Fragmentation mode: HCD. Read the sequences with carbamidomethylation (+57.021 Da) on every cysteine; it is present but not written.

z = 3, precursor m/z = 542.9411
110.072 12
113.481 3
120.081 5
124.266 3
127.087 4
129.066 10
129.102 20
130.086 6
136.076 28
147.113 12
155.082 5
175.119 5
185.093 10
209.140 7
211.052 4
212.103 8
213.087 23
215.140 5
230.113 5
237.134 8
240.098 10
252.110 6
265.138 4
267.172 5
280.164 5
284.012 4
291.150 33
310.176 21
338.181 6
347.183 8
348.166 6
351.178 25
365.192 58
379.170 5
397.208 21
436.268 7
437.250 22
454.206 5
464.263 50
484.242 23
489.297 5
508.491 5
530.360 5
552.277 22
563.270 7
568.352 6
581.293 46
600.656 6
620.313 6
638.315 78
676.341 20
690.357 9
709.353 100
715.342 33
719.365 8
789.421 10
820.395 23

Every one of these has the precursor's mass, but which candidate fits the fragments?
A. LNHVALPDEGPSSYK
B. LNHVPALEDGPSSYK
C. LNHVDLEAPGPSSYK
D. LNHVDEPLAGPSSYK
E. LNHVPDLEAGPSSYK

LNHVPDLEAGPSSYK (E). b and y ions matched to peaks: 9 for A, 9 for B, 9 for C, 10 for D and 12 for E.

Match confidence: firm, 99%
Marked peaks: {"imm H": 110.072, "internal GP-CO": 127.087, "internal AG": 129.066, "y1-H2O": 129.102, "y1-NH3": 130.086, "imm Y": 136.076, "y1": 147.113, "internal GP": 155.082, "internal PS": 185.093, "internal HV-CO": 209.140, "internal PD": 213.087, "internal HV": 237.134, "internal NH": 252.110, "y5++": 291.150, "y2": 310.176, "b3-H2O": 347.183, "b3-NH3": 348.166, "internal NHV": 351.178, "b3": 365.192, "y3": 397.208, "a4": 436.268, "b4": 464.263, "y4": 484.242, "y5": 581.293, "y6": 638.315, "b6": 676.341, "y7": 709.353, "b7": 789.421}